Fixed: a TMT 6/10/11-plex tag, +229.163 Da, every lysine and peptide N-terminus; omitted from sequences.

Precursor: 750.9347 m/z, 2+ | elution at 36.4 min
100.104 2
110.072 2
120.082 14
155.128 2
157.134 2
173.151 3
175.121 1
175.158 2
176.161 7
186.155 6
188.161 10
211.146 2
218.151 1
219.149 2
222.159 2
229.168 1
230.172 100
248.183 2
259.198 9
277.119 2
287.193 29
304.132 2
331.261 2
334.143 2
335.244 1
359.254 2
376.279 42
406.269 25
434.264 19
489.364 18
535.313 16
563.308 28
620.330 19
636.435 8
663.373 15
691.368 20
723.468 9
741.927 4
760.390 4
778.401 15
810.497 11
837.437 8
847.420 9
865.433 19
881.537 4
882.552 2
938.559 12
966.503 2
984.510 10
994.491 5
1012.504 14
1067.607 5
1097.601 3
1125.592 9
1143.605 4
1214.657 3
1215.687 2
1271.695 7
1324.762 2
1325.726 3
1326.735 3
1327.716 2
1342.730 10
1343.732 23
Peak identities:
y1	376.279
y2	489.364
y3	636.435
y4	723.468
y5	810.497
y6	881.537
y7	938.559
y8	1067.607
b1	287.193
b2	434.264
b3	563.308
b4	620.330
b5	691.368
b6	778.401
b7	865.433
b8	1012.504
b9	1125.592
y1-NH3	359.254
b6-H2O	760.390
b7-H2O	847.420
b8-H2O	994.491
a1	259.198
a2	406.269
a3	535.313
a5	663.373
a7	837.437
a8	984.510
precursor-H2O++	741.927
internal FE	277.119
internal FEG	334.143
F immonium	120.082
whole tag	230.172
Proposed sequence: GFEGASSFLK (confident)
PTMs: only the fixed ones
Formula: C64[13C]8H111N13[15N]2O19
Calculated monoisotopic mass: 1499.8390 Da
Explained intensity: 81%
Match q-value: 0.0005
Order not fixed by the main ion series: none

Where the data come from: The protein sample was treated with trypsin for digestion. MS/MS fragmentation: HCD.